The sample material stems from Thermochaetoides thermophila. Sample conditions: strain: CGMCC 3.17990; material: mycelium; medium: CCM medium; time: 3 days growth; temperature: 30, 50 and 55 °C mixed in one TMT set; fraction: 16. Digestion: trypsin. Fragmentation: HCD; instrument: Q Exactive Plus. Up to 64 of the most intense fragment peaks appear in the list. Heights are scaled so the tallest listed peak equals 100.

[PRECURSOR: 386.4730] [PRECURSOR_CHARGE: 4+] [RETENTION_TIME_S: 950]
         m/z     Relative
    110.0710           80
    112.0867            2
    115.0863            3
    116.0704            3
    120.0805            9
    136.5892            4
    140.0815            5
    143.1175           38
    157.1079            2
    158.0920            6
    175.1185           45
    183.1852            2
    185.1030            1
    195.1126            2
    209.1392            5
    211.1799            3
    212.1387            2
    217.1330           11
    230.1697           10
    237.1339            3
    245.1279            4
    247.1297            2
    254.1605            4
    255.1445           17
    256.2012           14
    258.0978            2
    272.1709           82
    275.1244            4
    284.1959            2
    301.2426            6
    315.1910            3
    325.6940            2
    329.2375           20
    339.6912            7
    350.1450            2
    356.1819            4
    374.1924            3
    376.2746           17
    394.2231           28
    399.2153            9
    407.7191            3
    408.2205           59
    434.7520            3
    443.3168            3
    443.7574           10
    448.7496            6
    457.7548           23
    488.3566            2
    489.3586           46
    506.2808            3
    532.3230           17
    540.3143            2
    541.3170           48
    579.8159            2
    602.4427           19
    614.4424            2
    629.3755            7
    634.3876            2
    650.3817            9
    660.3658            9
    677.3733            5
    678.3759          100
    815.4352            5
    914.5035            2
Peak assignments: 175.12 = y1, 272.17 = y2, 136.59 = y2++, 532.32 = y4, 629.38 = y5, 315.19 = y5++, 329.24 = b1, 541.32 = b3, 678.38 = b4, 339.69 = b4++, 815.44 = b5, 408.22 = b5++, 914.50 = b6, 457.75 = b6++, 506.28 = b7++, 579.82 = b8++, 157.11 = y1-H2O, 158.09 = y1-NH3, 254.16 = y2-H2O, 255.14 = y2-NH3, 660.37 = b4-H2O, 399.22 = b5-H2O++, 448.75 = b6-H2O++, 301.24 = a1, 650.38 = a4, 209.14 = int(HV-CO), 217.13 = int(PF-CO), 237.13 = int(HV), 245.13 = int(PF), 247.13 = int(HH-CO), 275.12 = int(HH), 350.15 = int(PDH), 374.19 = int(HHV), 110.07 = H immonium, 112.09 = R-NH3 immonium, 120.08 = F immonium, 230.17 = tag ion
Candidate: [+229.1629]-VPDHHVPFIPR
Match probability: 99%
Alternatives: n/a
Modified residues: a TMT 6/10/11-plex tag on the N-terminus | Explained intensity: 74% | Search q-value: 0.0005 | Protein's organism: Chaetomium thermophilum